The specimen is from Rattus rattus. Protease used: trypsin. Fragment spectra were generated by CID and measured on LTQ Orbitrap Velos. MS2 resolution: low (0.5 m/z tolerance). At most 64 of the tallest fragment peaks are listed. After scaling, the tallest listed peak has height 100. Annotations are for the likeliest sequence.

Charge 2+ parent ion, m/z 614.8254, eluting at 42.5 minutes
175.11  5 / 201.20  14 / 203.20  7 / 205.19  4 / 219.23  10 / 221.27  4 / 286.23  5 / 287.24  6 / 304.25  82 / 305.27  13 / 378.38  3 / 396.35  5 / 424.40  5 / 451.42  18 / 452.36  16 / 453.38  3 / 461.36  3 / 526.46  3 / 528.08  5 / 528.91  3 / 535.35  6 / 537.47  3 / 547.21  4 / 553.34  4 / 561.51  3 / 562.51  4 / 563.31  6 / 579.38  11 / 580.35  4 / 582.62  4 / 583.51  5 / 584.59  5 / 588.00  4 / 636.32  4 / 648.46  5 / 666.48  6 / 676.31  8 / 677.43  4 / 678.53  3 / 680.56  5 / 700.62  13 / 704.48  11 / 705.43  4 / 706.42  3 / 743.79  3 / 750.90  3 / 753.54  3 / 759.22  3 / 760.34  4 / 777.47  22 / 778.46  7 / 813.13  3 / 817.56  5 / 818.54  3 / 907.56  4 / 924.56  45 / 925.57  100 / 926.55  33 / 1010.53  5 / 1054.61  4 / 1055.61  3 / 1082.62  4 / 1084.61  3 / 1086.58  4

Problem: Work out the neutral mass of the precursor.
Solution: The neutral mass is 1227.636 Da, from (m/z − 1.00728) × 2.

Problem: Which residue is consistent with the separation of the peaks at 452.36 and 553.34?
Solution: The match is threonine (T): gap 100.98, residue mass 101.05.

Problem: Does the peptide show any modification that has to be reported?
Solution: Yes, the peptide has an iTRAQ 8-plex tag on the N-terminus.

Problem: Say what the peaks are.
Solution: 175.11 y_1 | 286.23 y_2-H2O | 287.24 y_2-NH3 | 304.25 y_2 | 424.40 a_1 | 452.36 b_1 | 453.38 b_1 13C | 535.35 b_2-H2O | 553.34 b_2 | 563.31 y_5 | 648.46 b_3-H2O | 666.48 b_3 | 676.31 y_6 | 677.43 y_6 13C | 753.54 b_4 | 777.47 y_7 | 778.46 y_7 13C | 907.56 b_6-H2O | 925.57 b_6 | 926.55 b_6 13C | 1054.61 b_7 | 1055.61 b_7 13C

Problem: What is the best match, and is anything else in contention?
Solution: [iTRAQ8plex]-FTISGDER
Posterior probability: 99%